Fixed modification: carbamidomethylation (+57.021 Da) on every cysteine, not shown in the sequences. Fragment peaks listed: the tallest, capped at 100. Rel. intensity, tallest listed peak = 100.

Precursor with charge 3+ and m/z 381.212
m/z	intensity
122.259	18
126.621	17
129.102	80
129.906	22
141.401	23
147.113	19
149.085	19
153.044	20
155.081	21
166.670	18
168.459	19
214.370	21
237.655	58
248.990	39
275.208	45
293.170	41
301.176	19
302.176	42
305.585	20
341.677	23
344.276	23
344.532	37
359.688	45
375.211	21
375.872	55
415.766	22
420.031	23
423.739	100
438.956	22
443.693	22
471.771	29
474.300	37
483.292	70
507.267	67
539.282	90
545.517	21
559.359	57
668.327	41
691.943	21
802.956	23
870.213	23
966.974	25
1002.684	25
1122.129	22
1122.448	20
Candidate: (pyro)-QALKDEAQKK
Certainty: confident
PTMs: cyclisation to pyroglutamate on the N-terminus
Formula: C49H84N14O17
Protein: Mitochondrial outer membrane protein OM45 (OM45, P16547)
Location: 352-361
Organism: Saccharomyces cerevisiae
Order taken from the database: Q1-L3, A7-Q8
Interpreted peaks: 423.739: y_7^2+, 539.282: b_5, 129.102: y_1-H2O, 237.655: y_4^2+, 359.688: y_6^2+, 275.208: y_2, 302.176: y_5^2+, 293.170: y_5-H2O^2+, 668.327: b_6, 474.300: y_4, 471.771: y_8-NH3^2+, 375.211: precursor-H2O^3+, 155.081: a_2, 147.113: y_1

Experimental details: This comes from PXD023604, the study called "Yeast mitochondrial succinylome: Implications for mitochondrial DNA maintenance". Sampled organism(s): Saccharomyces cerevisiae. The study maps lysine succinylation of proteins in purified mitochondria of Saccharomyces cerevisiae. Mitoplasts from wild type and an LSC1 deletion strain (succinyl-CoA ligase subunit) were analysed in biological triplicates, with anti-succinyllysine enrichment and a protein background aliquot. Experimental condition: material: mitochondria (mitoplasts); genotype: wild type; extract: anti-succinyllysine enrichment. The protein sample was treated with trypsin for digestion. Instrument and fragmentation method: LTQ Orbitrap Elite, HCD.